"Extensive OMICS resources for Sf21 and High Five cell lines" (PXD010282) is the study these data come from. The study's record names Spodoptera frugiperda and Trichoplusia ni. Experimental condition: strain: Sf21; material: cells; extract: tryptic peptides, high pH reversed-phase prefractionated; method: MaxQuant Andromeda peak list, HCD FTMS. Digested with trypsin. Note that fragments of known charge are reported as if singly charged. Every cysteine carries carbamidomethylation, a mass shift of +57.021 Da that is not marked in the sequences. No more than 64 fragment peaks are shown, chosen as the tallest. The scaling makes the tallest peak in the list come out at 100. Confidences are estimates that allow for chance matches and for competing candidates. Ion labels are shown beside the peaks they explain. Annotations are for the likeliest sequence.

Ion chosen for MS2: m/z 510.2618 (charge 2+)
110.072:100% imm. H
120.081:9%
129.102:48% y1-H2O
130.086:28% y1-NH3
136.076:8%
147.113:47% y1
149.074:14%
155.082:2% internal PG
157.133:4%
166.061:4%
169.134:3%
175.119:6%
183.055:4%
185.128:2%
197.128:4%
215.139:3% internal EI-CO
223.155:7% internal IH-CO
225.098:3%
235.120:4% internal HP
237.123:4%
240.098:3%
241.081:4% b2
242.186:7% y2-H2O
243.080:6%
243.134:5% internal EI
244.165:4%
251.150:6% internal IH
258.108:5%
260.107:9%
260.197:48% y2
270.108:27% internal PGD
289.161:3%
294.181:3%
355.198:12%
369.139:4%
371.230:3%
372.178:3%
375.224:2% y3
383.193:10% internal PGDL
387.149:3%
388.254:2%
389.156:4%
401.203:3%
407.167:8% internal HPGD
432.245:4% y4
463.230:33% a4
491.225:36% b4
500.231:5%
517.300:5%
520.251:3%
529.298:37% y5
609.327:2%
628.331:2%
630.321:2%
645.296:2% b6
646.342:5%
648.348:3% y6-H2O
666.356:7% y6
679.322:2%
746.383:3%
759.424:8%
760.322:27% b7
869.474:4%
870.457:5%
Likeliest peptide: [Gln->pyro-Glu]-QEIHPGDLK
How sure: 0.99
Chemical formula: C45H70N12O15; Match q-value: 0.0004; Source protein: Tyrosine--tRNA ligase (LOC126913064, A0A2H1V1Y3); Position in protein: 302-310; Organism: Spodoptera frugiperda; Residues the ladder does not order: Q1-E2